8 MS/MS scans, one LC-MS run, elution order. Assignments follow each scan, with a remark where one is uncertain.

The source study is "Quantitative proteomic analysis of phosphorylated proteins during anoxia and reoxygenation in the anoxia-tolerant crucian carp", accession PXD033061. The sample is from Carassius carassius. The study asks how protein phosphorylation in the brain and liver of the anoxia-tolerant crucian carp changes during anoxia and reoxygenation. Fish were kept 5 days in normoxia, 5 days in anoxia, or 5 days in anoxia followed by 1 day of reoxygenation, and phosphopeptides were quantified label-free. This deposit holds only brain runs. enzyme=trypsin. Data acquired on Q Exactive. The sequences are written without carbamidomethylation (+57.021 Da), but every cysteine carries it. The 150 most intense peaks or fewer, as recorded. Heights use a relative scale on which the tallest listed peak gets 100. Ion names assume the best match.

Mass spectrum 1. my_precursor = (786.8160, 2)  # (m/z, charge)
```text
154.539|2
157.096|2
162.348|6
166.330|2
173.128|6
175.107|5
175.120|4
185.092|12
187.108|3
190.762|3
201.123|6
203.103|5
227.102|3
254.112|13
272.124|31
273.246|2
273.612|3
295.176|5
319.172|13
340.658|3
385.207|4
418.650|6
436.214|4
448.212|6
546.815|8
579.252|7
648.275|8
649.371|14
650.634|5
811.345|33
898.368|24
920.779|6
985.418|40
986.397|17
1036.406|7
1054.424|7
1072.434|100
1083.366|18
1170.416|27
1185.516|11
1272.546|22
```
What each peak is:
m/z 175.120: y1
m/z 319.172: y3
m/z 448.212: y4
m/z 579.252: y5
m/z 1083.366: y9
m/z 1170.416: y10
m/z 203.103: b2
m/z 648.275: y6-H3PO4
m/z 811.345: y7-H3PO4
m/z 898.368: y8-H3PO4
m/z 985.418: y9-H3PO4
m/z 1072.434: y10-H3PO4
m/z 1185.516: y11-H3PO4
m/z 1272.546: y12-H3PO4
m/z 185.092: b2-H2O
m/z 272.124: b3-H2O
m/z 385.207: b4-H2O
m/z 175.107: a2
m/z 173.128: internal SL-CO
m/z 201.123: internal SL
Call: TTSLSSSYS(ph)MEGSR
Conf.: 98%
Not ruled out: none in contention
Theoretical neutral mass: 1571.6175 Da; Precursor error: -0.0 ppm; Source protein: Protein NDRG2 (LOC113041674, A0A6P6J6Y2); Measured neutral mass: 1571.617 Da

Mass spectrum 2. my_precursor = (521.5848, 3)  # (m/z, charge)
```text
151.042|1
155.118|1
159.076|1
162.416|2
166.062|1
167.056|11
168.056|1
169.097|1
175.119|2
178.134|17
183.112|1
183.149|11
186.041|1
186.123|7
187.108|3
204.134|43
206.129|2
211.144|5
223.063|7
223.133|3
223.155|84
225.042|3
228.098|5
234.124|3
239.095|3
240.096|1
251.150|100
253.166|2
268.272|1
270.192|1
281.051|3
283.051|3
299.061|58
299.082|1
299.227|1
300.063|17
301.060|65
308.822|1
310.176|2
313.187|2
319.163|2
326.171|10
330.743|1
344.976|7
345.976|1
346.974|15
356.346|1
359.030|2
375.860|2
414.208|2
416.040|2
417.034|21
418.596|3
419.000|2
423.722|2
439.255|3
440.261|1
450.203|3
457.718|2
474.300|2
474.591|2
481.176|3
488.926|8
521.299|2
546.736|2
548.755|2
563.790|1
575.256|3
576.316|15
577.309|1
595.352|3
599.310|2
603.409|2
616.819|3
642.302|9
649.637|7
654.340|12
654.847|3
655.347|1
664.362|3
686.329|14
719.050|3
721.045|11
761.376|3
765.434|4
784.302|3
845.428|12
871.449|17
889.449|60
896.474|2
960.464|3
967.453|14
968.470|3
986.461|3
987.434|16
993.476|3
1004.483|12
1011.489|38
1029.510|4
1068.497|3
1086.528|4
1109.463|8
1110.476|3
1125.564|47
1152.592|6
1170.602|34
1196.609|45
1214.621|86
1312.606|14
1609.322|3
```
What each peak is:
m/z 204.134: y2
m/z 319.163: y3
m/z 450.203: y4
m/z 987.434: y8
m/z 1312.606: y11
m/z 251.150: b2
m/z 576.316: b5
m/z 186.123: y2-H2O
m/z 187.108: y2-NH3
m/z 889.449: y8-H3PO4
m/z 1004.483: y9-H3PO4
m/z 1214.621: y11-H3PO4
m/z 664.362: y12-H3PO4^2
m/z 548.755: b9-NH3^2
m/z 223.155: a2
m/z 488.926: prec-H3PO4^3
m/z 183.149: internal LP-CO
m/z 211.144: internal LP
m/z 270.192: internal LR
m/z 326.171: internal PID
m/z 439.255: internal LPID
m/z 440.261: internal LPID iso1
Call: HLPIDLRTS(ph)MDGK
Conf.: 70%
Not ruled out: HLPIDLRT(ph)SMDGK 30%
Measured neutral mass: 1561.733 Da

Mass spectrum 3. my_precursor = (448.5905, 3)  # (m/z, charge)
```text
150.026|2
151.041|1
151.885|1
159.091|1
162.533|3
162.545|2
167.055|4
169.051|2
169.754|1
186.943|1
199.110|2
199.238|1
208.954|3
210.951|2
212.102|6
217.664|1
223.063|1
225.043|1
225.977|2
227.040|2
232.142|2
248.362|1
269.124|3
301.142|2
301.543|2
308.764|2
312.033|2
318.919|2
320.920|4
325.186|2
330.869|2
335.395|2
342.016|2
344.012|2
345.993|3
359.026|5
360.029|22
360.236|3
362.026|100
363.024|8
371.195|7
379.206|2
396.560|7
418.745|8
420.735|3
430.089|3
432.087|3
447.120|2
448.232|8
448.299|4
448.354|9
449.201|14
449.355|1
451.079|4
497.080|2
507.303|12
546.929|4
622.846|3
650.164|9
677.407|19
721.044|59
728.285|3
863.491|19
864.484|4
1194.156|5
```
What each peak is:
m/z 360.236: y3
m/z 507.303: y4
m/z 677.407: y6
m/z 863.491: y7
m/z 396.560: y10^3
m/z 622.846: y11^2
m/z 159.091: Imm-W
Call: VGPNLWGLFGRK
Conf.: 90%
Not ruled out: none in contention
Theoretical neutral mass: 1342.7510 Da; Precursor error: -1.0 ppm; Measured neutral mass: 1342.750 Da

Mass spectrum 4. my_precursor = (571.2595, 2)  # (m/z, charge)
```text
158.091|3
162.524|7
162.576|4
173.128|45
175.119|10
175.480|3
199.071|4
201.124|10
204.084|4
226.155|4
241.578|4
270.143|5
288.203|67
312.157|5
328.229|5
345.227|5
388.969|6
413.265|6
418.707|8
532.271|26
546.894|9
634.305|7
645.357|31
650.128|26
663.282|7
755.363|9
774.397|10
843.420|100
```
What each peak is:
m/z 175.119: y1
m/z 288.203: y2
m/z 532.271: y4
m/z 645.357: y5
m/z 774.397: y6
m/z 201.124: b2
m/z 158.091: y1-NH3
m/z 843.420: y7-H3PO4
m/z 270.143: b3-H3PO4
m/z 173.128: a2
Call: SLS(ph)ELEDLR
Conf.: 98%
Not ruled out: none in contention
Theoretical neutral mass: 1140.5064 Da; Precursor error: -1.7 ppm; Measured neutral mass: 1140.504 Da

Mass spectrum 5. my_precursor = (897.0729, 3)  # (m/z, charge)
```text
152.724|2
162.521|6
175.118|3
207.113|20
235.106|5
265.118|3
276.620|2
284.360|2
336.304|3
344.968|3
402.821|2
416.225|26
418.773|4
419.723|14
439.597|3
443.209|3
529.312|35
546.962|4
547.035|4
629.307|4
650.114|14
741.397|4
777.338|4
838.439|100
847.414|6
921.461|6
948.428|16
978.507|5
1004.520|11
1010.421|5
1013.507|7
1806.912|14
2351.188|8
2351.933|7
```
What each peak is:
m/z 175.118: y1
m/z 416.225: y4
m/z 529.312: y5
m/z 741.397: y7
m/z 838.439: y8
m/z 419.723: y8^2
m/z 235.106: b2
m/z 921.461: y9-H3PO4
m/z 207.113: a2
Call: SFNNSSGPDLQHWVTT(ph)PPDIPGSR
Conf.: 70%
Not ruled out: SFNNSSGPDLQHWVT(ph)TPPDIPGSR 10%; other 20%
Measured neutral mass: 2688.197 Da

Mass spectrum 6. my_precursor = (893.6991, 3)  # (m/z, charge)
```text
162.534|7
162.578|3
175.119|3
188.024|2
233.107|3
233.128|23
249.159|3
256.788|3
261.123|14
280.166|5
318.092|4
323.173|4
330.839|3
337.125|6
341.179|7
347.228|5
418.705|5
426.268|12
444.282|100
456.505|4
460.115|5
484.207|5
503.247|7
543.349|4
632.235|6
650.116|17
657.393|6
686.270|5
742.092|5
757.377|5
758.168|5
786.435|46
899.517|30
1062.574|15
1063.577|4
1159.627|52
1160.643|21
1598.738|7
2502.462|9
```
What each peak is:
m/z 347.228: y3
m/z 444.282: y4
m/z 543.349: y5
m/z 657.393: y6
m/z 786.435: y7
m/z 899.517: y8
m/z 1062.574: y9
m/z 1159.627: y10
m/z 426.268: y4-H2O
m/z 484.207: b5-NH3
m/z 686.270: b7-NH3
m/z 233.128: internal PY-CO
m/z 261.123: internal PY
m/z 318.092: internal DSD
m/z 503.247: internal PYIE
m/z 1063.577: y9 iso1
Call: QGSIDSDMEDS(ph)DCPYIENVPSIK
Conf.: 65%
Not ruled out: QGSIDS(ph)DMEDSDCPYIENVPSIK 20%; QGS(ph)IDSDMEDSDCPYIENVPSIK 5%
Source protein: Anion exchange protein (LOC113091266, A0A6P6NUI1); Measured neutral mass: 2678.075 Da

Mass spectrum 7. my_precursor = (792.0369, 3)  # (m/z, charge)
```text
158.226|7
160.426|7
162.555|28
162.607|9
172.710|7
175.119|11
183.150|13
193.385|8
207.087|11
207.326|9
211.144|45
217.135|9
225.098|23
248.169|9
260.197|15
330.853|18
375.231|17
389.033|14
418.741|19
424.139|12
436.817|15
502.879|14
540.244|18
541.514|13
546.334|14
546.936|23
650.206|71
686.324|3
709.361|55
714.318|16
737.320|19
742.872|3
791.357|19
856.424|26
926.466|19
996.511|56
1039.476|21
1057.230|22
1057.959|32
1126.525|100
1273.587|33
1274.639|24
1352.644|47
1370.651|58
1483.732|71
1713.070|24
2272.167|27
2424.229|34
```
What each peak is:
m/z 260.197: y2
m/z 375.231: y3
m/z 996.511: y8
m/z 225.098: b2
m/z 540.244: b5
m/z 714.318: b7
m/z 1057.959: b18^2
m/z 1352.644: y11-NH3
m/z 207.087: b2-H2O
Call: HSTDVSSYQEMIHQLENDLK
Conf.: 90%
Not ruled out: none in contention
Theoretical neutral mass: 2373.0907 Da; Precursor error: -0.8 ppm; Source protein: Neurofilament medium polypeptide-like (LOC113107039, A0A6P6PV22); Measured neutral mass: 2373.089 Da

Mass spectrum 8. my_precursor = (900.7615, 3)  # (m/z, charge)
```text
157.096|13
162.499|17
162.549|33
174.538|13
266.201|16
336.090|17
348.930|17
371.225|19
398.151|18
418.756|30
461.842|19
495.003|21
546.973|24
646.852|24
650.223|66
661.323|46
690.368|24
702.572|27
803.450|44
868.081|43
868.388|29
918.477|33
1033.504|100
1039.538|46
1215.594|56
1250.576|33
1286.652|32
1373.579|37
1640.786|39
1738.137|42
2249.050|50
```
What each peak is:
m/z 690.368: y6
m/z 803.450: y7
m/z 918.477: y8
m/z 1033.504: y9
m/z 157.096: b2
m/z 661.323: b7
m/z 1039.538: b11
m/z 371.225: y3-H2O
m/z 1215.594: y11-H3PO4
Call: VGSSSSRPPLASNFS(ph)LDDITAELEK
Conf.: 80%
Not ruled out: VGSSSSRPPLAS(ph)NFSLDDITAELEK 10%
Source protein: Ras-associated and pleckstrin homology domains-containing protein 1-like isoform X1 (LOC113053612, A0A6P6KQG0); Measured neutral mass: 2699.263 Da